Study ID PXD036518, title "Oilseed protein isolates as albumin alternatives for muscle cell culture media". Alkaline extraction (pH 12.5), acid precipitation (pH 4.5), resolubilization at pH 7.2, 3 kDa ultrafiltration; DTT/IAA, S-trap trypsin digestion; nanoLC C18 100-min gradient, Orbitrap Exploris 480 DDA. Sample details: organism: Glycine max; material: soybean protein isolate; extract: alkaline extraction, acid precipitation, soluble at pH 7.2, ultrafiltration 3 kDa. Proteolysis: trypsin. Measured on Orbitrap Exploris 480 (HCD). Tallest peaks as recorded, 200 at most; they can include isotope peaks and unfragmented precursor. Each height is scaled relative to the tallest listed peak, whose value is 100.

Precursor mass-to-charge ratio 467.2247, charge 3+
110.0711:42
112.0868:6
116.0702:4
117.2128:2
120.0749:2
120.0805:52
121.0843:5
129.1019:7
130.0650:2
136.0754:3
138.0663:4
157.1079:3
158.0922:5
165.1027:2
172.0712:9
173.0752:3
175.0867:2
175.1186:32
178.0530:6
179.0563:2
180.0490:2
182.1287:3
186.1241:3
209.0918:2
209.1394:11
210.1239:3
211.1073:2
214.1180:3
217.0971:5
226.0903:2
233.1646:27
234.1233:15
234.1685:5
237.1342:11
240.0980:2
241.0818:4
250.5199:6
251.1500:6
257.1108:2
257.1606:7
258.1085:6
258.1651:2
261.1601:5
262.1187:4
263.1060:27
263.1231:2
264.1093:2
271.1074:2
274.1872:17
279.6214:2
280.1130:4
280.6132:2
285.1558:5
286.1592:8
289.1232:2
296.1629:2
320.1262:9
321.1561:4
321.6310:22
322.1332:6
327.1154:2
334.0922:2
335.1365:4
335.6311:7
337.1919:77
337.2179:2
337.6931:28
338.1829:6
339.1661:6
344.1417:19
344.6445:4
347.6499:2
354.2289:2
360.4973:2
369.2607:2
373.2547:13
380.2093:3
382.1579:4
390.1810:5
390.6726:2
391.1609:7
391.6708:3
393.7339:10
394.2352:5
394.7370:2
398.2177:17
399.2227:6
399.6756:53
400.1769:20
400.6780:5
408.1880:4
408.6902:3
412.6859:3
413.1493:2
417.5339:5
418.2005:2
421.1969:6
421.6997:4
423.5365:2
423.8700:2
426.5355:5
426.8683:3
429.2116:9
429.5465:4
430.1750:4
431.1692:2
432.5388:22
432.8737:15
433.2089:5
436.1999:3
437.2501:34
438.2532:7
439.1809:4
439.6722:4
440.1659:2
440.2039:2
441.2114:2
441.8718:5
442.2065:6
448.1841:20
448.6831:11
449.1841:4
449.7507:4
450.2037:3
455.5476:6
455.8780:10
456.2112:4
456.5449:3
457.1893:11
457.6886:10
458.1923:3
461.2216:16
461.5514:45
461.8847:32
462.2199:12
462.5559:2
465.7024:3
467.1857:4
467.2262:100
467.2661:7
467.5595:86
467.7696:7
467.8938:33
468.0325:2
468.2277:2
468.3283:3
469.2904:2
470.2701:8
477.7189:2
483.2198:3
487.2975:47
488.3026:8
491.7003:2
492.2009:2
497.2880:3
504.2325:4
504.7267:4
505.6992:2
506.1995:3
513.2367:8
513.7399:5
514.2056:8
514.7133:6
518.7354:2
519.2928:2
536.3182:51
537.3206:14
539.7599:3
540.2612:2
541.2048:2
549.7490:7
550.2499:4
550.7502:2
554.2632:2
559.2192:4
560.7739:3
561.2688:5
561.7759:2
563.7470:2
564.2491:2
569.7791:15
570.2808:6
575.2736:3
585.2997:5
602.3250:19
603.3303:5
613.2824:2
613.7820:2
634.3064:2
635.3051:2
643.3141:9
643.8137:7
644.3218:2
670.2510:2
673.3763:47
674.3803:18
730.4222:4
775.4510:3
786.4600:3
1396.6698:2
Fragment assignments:
175.1186 → y_1 +R
274.1872 → y_2 +V
373.2547 → y_3 +V
487.2975 → y_4 +N
602.3250 → y_5 +D
730.4222 → y_6 +K
477.7189 → y_8^2 +GE(+37.95)
513.2367 → y_9^2 +A
569.7791 → y_10^2 +L
643.3141 → y_11^2 +F
262.1187 → b_2 +NF
670.2510 → b_6
399.6756 → b_7^2 +K
457.1893 → b_8^2 +D
514.2056 → b_9^2 +N
563.7470 → b_10^2 +V
613.2824 → b_11^2 +V
157.1079 → y_1-H2O
158.0922 → y_1-NH3
257.1606 → y_2-NH3
469.2904 → y_4-H2O
470.2701 → y_4-NH3
585.2997 → y_5-NH3
440.2039 → y_7-H2O^2
504.2325 → y_9-H2O^2
504.7267 → y_9-NH3^2
560.7739 → y_10-H2O^2
561.2688 → y_10-NH3^2
634.3064 → y_11-H2O^2
429.2116 → b_4-NH3
390.6726 → b_7-H2O^2
391.1609 → b_7-NH3^2
448.1841 → b_8-H2O^2
505.6992 → b_9-NH3^2
234.1233 → a_2
461.2216 → precursor-H2O^3
461.5514 → precursor-NH3^3
467.2262 → precursor^3
112.0868 → imm R-NH3
120.0805 → imm F
121.0843 → imm F iso1
258.1651 → y_2-NH3 iso1
400.1769 → b_7^2 iso1
400.6780 → b_7^2 iso2
448.6831 → b_8-H2O^2 iso1
449.1841 → b_8-H2O^2 iso2
457.6886 → b_8^2 iso1
458.1923 → b_8^2 iso2
461.8847 → precursor-NH3^3 iso1
462.2199 → precursor-NH3^3 iso2
462.5559 → precursor-NH3^3 iso3
467.5595 → precursor^3 iso1
467.8938 → precursor^3 iso2
468.2277 → precursor^3 iso3
488.3026 → y_4 iso1
513.7399 → y_9^2 iso1
561.7759 → y_10-NH3^2 iso1
564.2491 → b_10^2 iso1
570.2808 → y_10^2 iso1
603.3303 → y_5 iso1
613.7820 → b_11^2 iso1
643.8137 → y_11^2 iso1
Ranking: {"NFLAGEKDNVVR with a calcium ion in place of two protons (+37.947 Da); the site is not settled": 0.90}